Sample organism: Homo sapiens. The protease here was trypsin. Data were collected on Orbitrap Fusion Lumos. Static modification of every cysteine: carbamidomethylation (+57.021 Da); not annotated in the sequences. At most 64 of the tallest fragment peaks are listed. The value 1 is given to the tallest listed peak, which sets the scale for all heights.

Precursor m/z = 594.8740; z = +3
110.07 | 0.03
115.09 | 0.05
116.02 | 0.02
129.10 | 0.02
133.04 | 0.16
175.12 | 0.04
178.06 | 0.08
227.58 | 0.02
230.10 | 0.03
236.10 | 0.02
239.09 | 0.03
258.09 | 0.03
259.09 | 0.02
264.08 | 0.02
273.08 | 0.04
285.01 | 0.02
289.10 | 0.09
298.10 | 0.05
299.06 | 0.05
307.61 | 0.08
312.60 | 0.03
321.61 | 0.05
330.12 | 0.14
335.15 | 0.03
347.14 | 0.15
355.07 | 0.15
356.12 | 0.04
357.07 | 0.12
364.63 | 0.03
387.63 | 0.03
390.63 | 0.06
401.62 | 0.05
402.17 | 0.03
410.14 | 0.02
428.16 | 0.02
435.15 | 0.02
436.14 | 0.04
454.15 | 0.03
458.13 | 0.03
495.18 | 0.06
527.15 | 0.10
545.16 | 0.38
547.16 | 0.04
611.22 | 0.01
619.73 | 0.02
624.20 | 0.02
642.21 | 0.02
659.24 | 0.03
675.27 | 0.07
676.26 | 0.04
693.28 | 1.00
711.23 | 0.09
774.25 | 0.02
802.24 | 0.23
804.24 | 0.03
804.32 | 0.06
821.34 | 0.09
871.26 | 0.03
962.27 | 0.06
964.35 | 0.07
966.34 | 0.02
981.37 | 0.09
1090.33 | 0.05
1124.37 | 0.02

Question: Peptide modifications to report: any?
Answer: No, none.

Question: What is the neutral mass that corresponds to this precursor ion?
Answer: Subtract 1.00728 from the m/z and multiply the result by 3: 1781.600 Da.

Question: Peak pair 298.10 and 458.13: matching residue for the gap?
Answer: gap=160.03; residue=cysteine (C) with carbamidomethylation; residue mass=160.03

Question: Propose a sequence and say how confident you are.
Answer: HCCSPCCQPTCCR - 99%

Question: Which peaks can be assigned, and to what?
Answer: 175.12: y1, 335.15: y2, 495.18: y3, 693.28: y5, 347.14: y5^2+, 821.34: y6, 981.37: y7, 619.73: y9^2+, 298.10: b2, 458.13: b3, 545.16: b4, 273.08: b4^2+, 642.21: b5, 321.61: b5^2+, 802.24: b6, 401.62: b6^2+, 962.27: b7, 1090.33: b8, 675.27: y5-H2O, 676.26: y5-NH3, 804.32: y6-NH3, 402.17: y6-H2O^2+, 964.35: y7-NH3, 1124.37: y8-NH3, 611.22: y9-NH3^2+, 527.15: b4-H2O, 264.08: b4-H2O^2+, 624.20: b5-H2O, 312.60: b5-H2O^2+, 774.25: a6, 230.10: internal PC-CO, 258.09: internal PC, 289.10: internal CQ, 110.07: Imm-H, 133.04: Imm-C(cam)

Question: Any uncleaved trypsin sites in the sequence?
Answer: No site was missed.

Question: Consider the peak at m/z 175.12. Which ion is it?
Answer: What appears at m/z 175.12 is y1, namely the last residue (R), charge 1+.

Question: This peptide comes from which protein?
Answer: Keratin-associated protein 9-3 (KRTAP9-3, Q9BYQ3), residues 3 to 15; it is shared, with other genes numbering 6.